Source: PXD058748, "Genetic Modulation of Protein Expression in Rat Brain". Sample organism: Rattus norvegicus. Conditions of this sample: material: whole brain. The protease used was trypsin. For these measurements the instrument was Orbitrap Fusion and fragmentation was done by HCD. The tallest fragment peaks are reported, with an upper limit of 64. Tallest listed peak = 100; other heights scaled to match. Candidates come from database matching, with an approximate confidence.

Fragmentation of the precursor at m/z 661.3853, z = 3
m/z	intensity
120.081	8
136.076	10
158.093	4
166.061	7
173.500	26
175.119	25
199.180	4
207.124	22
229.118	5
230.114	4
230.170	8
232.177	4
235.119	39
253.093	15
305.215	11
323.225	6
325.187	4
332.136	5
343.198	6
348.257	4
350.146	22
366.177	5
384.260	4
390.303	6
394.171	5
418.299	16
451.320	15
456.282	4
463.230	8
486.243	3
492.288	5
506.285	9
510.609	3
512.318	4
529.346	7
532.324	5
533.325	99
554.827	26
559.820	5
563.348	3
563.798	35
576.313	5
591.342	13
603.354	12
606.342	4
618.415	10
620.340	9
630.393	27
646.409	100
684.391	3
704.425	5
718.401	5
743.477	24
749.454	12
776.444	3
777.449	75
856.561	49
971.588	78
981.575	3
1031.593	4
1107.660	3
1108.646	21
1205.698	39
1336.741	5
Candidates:
- [+304.2071]-IDLMPHDLITQLLR: 0.99
PTMs: a TMTpro tag on the N-terminus | Chemical formula: C83[13C]7H153N21[15N]2O24S | Monoisotopic mass: 1981.1355 Da | Matched intensity: 84% | Measured neutral mass: 1981.134 Da
Assigned peaks: 646.409: b3, 533.325: b2, 971.588: y8, 777.449: b4, 856.561: y7, 1205.698: y10, 235.119: internal-PH, 563.798: b7^2, 630.393: y5, 554.827: y9^2, 175.119: y1, 743.477: y6, 350.146: internal-PHD, 207.124: internal-PH-CO, 1108.646: y9, 418.299: b1, 253.093: internal-HD, 749.454: a4, 603.354: y10^2, 305.215: intact tag, 618.415: a3, 506.285: b6^2, 620.340: b8^2, 463.230: internal-PHDL, 529.346: y4, 390.303: a1, 343.198: internal-ITQ, 718.401: b10-H2O^2, 576.313: internal-PHDLI, 229.118: internal-DL, 366.177: internal-HDL, 1336.741: y11, 230.114: internal-TQ, 158.093: y1-NH3, 512.318: y4-NH3, 456.282: internal-LITQ, 384.260: y3-NH3, 325.187: internal-ITQ-H2O